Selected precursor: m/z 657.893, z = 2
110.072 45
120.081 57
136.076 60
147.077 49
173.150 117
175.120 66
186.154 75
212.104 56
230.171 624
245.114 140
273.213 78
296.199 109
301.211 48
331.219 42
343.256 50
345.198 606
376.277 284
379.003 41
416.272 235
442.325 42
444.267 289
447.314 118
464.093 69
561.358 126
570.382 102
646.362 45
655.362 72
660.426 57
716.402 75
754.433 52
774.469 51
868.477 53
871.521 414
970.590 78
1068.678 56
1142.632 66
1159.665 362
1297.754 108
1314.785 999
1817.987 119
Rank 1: [+229.1629]-DVPNVNAK[+229.1629]
P(correct): 99%
Modified residues: a TMT 6/10/11-plex tag on the N-terminus and a TMT 6/10/11-plex tag on K8
Chemical formula: C52[13C]8H101N13[15N]2O17
Cleavages seen: 7 of 7
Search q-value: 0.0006
Peptide ends: one end was not made by the enzyme
Order taken from the database: none
Annotation: intact tag (230.171), b1 (345.198), y1 (376.277), a2 (416.272), b2 (444.267), y2 (447.314), y3 (561.358), b4 (655.362), y4 (660.426), b5 (754.433), y5 (774.469), b6 (868.477), y6 (871.521), y7 (970.590), parent (1314.785)

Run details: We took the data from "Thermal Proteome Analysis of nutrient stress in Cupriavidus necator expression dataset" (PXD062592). Taxonomy: Cupriavidus necator H16. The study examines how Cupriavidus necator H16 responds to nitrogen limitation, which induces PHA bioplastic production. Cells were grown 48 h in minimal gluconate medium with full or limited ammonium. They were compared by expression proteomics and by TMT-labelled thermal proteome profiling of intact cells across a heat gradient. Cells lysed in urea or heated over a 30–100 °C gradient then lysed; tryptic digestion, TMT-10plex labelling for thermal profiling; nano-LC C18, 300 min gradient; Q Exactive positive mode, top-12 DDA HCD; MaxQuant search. Conditions of this sample: strain: H16; material: cells. Enzyme: trypsin. The measurements were made on Q Exactive. The peak lists were processed by MaxQuant, which moves fragments of known charge to their 1+ m/z.